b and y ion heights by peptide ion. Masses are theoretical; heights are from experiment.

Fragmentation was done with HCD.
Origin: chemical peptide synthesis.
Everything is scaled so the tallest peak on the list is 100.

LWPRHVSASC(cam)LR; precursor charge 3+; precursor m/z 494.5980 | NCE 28
[175.119,9] <y1>,
[288.203,1] <y2>,
[300.171,8] <b2>,
[345.695,2] <b5^2+>,
[397.223,2] <b3>,
[448.234,2] <y3>,
[474.264,2] <b8^2+>,
[517.780,1] <b9^2+>,
[535.266,2] <y4>,
[543.285,2] <y9^2+>,
[591.812,100] <y10^2+>,
[597.795,1] <b10^2+>,
[606.303,5] <y5>,
[684.851,10] <y11^2+>,
[690.383,5] <b5>,
[693.335,9] <y6>,
[789.452,1] <b6>

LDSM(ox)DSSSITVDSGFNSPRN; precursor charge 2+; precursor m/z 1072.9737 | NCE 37
[229.118,13] <b2>,
[316.150,13] <b3>,
[386.215,44] <y3>,
[463.186,8] <b4>,
[473.247,32] <y4>,
[878.411,100] <y8>,
[993.438,65] <y9>,
[1092.507,29] <y10>,
[1193.555,74] <y11>,
[1306.639,13] <y12>,
[1393.671,23] <y13>,
[1480.703,9] <y14>

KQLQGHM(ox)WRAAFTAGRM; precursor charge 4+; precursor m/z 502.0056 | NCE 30
[150.058,67] <y1>,
[257.161,14] <b2>,
[268.136,12] <y5^2+>,
[346.696,37] <b6^2+>,
[363.181,37] <y3>,
[370.245,9] <b3>,
[434.218,80] <y4>,
[441.896,12] <b11^3+>,
[484.233,37] <y12^3+>,
[490.758,14] <y9^2+>,
[490.919,14] <b12^3+>,
[503.240,28] <y13^3+>,
[524.602,12] <b13^3+>,
[535.266,70] <y5>,
[583.621,68] <y15^3+>,
[583.798,63] <y10^2+>,
[626.307,74] <y16^3+>,
[657.316,100] <y11^2+>,
[662.341,24] <b11^2+>,
[682.334,21] <y6>,
[725.845,15] <y12^2+>,
[735.875,21] <b12^2+>,
[754.356,44] <y13^2+>,
[818.385,21] <y14^2+>

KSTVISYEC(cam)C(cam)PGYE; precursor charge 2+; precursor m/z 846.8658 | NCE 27
[148.060,6] <y1>,
[311.124,21] <y2>,
[368.145,2] <y3>,
[416.250,9] <b4>,
[454.740,2] <b8^2+>,
[465.198,100] <y4>,
[529.334,27] <b5>,
[614.770,3] <b10^2+>,
[616.366,6] <b6>,
[625.229,13] <y5>,
[691.808,4] <b12^2+>,
[779.430,12] <b7>,
[785.259,5] <y6>,
[908.472,10] <b8>,
[1068.503,7] <b9>,
[1164.397,2] <y9>,
[1228.534,33] <b10>,
[1382.608,14] <b12>

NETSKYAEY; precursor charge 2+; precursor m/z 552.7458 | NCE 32
[182.081,100] <y1>,
[244.093,41] <b2>,
[311.124,5] <y2>,
[345.140,8] <b3>,
[382.161,2] <y3>,
[432.173,2] <b4>,
[545.224,3] <y4>,
[673.319,14] <y5>,
[723.331,6] <b6>,
[760.351,27] <y6>,
[794.368,10] <b7>,
[861.399,37] <y7>,
[923.411,7] <b8>,
[990.441,2] <y8>

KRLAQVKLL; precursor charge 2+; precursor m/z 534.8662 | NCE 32
[132.102,7] <y1>,
[245.186,22] <y2>,
[348.729,9] <b6^2+>,
[373.281,12] <y3>,
[412.777,64] <b7^2+>,
[469.319,100] <b8^2+>,
[469.325,100] <b4>,
[597.383,23] <b5>,
[696.452,55] <b6>,
[824.547,55] <b7>

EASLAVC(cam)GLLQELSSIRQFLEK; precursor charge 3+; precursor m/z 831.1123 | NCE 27
[147.113,7] <y1>,
[201.087,5] <b2>,
[288.119,10] <b3>,
[401.203,6] <b4>,
[472.240,9] <b5>,
[554.311,4] <y9^2+>,
[571.309,3] <b6>,
[664.366,3] <y5>,
[739.404,8] <y12^2+>,
[795.946,10] <y13^2+>,
[852.488,6] <y14^2+>,
[880.999,33] <y15^2+>,
[961.014,100] <y16^2+>,
[1010.548,70] <y17^2+>,
[1046.067,75] <y18^2+>,
[1102.609,11] <y19^2+>,
[1107.616,5] <y9>,
[1146.125,12] <y20^2+>,
[1220.700,4] <y10>

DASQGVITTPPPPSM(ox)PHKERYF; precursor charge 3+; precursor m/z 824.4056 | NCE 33
[166.086,2] <y1>,
[187.071,15] <b2>,
[274.103,5] <b3>,
[402.162,3] <b4>,
[459.183,23] <b5>,
[485.251,5] <y3>,
[488.754,1] <y7^2+>,
[558.252,15] <b6>,
[614.293,4] <y4>,
[654.314,9] <y10^2+>,
[671.336,35] <b7>,
[702.840,64] <y11^2+>,
[751.366,56] <y12^2+>,
[799.893,100] <y13^2+>,
[850.417,5] <y14^2+>,
[900.941,3] <y15^2+>,
[957.483,4] <y16^2+>,
[976.500,10] <y7>,
[1123.535,2] <y8>,
[1210.567,1] <y9>,
[1307.620,4] <y10>,
[1404.673,9] <y11>,
[1501.726,3] <y12>

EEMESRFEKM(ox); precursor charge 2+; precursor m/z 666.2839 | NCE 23
[166.053,76] <y1>,
[259.092,55] <b2>,
[294.148,45] <y2>,
[390.133,16] <b3>,
[423.191,9] <y3>,
[471.721,9] <y7^2+>,
[519.176,9] <b4>,
[537.241,100] <y8^2+>,
[570.259,11] <y4>,
[583.761,48] <b9^2+>,
[601.763,39] <y9^2+>,
[726.360,7] <y5>,
[762.309,10] <b6>,
[813.392,46] <y6>,
[909.377,12] <b7>,
[942.435,34] <y7>,
[1038.420,70] <b8>,
[1073.475,40] <y8>,
[1166.515,88] <b9>

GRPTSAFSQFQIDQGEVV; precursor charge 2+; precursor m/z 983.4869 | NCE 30
[118.086,9] <y1>,
[214.130,42] <b2>,
[217.155,54] <y2>,
[346.197,5] <y3>,
[403.219,6] <y4>,
[466.733,13] <b9^2+>,
[499.262,15] <b5>,
[531.277,17] <y5>,
[540.267,23] <b10^2+>,
[570.299,38] <b6>,
[604.296,58] <b11^2+>,
[646.304,11] <y6>,
[660.838,28] <b12^2+>,
[717.368,78] <b7>,
[718.352,44] <b13^2+>,
[759.388,8] <y7>,
[782.381,11] <b14^2+>,
[804.400,41] <b8>,
[810.892,45] <b15^2+>,
[875.413,28] <b16^2+>,
[887.447,6] <y8>,
[924.947,6] <b17^2+>,
[932.458,98] <b9>,
[1079.527,66] <b10>,
[1207.585,100] <b11>,
[1320.670,88] <b12>,
[1435.696,79] <b13>,
[1563.755,20] <b14>,
[1749.819,9] <b16>

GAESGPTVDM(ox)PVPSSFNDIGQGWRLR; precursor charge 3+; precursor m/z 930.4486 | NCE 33
[129.066,13] <b2>,
[175.119,13] <y1>,
[258.108,9] <b3>,
[345.140,3] <b4>,
[402.162,5] <b5>,
[436.746,2] <y7^2+>,
[493.288,21] <y8^2+>,
[550.802,3] <y9^2+>,
[724.873,3] <y12^2+>,
[768.389,4] <y13^2+>,
[816.916,75] <y14^2+>,
[866.450,10] <y15^2+>,
[872.485,3] <y7>,
[914.976,100] <y16^2+>,
[985.569,30] <y8>,
[988.494,42] <y17^2+>,
[1046.007,38] <y18^2+>,
[1095.542,11] <y19^2+>,
[1146.066,7] <y20^2+>,
[1194.592,11] <y21^2+>,
[1223.103,9] <y22^2+>,
[1266.619,7] <y23^2+>,
[1632.824,4] <y14>

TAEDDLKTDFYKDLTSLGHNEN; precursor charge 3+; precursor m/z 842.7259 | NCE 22
[133.061,27] <y1>,
[173.092,42] <b2>,
[262.103,13] <y2>,
[302.135,20] <b3>,
[376.146,26] <y3>,
[513.205,17] <y4>,
[532.189,13] <b5>,
[570.227,58] <y5>,
[614.302,16] <y11^2+>,
[645.273,52] <b6>,
[683.311,17] <y6>,
[714.338,10] <b12^2+>,
[769.368,40] <y13^2+>,
[770.343,50] <y7>,
[771.852,45] <b13^2+>,
[828.394,100] <b14^2+>,
[871.390,55] <y8>,
[877.405,12] <y15^2+>,
[878.917,37] <b15^2+>,
[922.433,28] <b16^2+>,
[941.453,30] <y16^2+>,
[978.975,33] <b17^2+>,
[984.474,19] <y9>,
[989.442,28] <b9>,
[997.995,20] <y17^2+>,
[1076.016,24] <b19^2+>,
[1099.501,34] <y10>,
[1113.021,38] <y19^2+>,
[1133.037,11] <b20^2+>,
[1136.511,11] <b10>,
[1177.543,49] <y20^2+>,
[1197.558,20] <b21^2+>,
[1299.574,23] <b11>

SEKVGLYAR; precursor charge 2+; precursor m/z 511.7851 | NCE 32
[175.119,6] <y1>,
[217.082,8] <b2>,
[246.156,2] <y2>,
[345.177,7] <b3>,
[403.748,32] <y7^2+>,
[409.219,8] <y3>,
[444.245,20] <b4>,
[468.269,2] <y8^2+>,
[501.267,2] <b5>,
[522.303,6] <y4>,
[579.325,100] <y5>,
[614.351,1] <b6>,
[678.393,78] <y6>,
[777.414,1] <b7>,
[806.488,23] <y7>,
[935.531,1] <y8>